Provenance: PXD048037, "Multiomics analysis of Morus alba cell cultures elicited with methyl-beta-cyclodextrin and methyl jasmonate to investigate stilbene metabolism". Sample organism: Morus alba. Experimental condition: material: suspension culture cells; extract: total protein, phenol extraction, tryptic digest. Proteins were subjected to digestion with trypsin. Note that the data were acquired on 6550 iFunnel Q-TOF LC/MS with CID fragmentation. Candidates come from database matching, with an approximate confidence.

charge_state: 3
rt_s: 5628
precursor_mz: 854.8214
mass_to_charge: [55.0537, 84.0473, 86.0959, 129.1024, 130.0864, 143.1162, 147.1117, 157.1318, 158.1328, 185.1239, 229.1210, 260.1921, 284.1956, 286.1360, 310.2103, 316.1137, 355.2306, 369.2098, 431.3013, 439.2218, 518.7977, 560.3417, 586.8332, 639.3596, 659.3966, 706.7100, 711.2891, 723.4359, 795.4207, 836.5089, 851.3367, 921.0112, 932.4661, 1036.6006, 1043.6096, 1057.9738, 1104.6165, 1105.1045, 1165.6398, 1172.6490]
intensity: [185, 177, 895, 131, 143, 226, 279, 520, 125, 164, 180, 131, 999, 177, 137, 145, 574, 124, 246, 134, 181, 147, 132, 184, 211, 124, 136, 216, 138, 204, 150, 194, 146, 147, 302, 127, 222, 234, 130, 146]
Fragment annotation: 86.0959 = immonium L/I, 129.1024 = y1-H2O, 130.0864 = y1-NH3, 147.1117 = y1, 157.1318 = a2, 260.1921 = y2, 284.1956 = b3, 286.1360 = int GEV, 316.1137 = int EGE, 355.2306 = b4, 369.2098 = int PASL, 431.3013 = y3, 560.3417 = y4, 586.8332 = y10++, 659.3966 = y5, 723.4359 = b8, 836.5089 = b9, 1043.6096 = y9, 1104.6165 = y21++, 1172.6490 = y10
Call: ALVAPASLIAQNAGIEGEVVVEK(+43.01)IK (confidence 0.40); alternatively none of these (confidence 0.60)